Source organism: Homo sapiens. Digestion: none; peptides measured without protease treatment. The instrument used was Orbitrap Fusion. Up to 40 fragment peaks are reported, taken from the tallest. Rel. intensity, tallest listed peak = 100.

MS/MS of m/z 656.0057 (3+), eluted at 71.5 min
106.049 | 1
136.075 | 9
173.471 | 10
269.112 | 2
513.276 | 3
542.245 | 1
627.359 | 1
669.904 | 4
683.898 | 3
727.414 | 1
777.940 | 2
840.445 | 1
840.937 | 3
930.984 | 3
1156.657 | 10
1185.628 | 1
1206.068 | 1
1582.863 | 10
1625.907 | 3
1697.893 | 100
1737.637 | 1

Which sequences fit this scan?
RIQDLNRIFPLSEDYS (confidence 99%)

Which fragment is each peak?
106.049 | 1 y1
136.075 | 9 immonium Y
173.471 | 10 ?
269.112 | 2 y2
513.276 | 3 b4
542.245 | 1 PLSED internal
627.359 | 1 b10^2
669.904 | 4 ?
683.898 | 3 b11^2
727.414 | 1 b12^2
777.940 | 2 ?
840.445 | 1 b14-H2O^2
840.937 | 3 b14-NH3^2
930.984 | 3 b15^2
1156.657 | 10 b9
1185.628 | 1 ?
1206.068 | 1 ?
1582.863 | 10 b13
1625.907 | 3 ?
1697.893 | 100 b14
1737.637 | 1 ?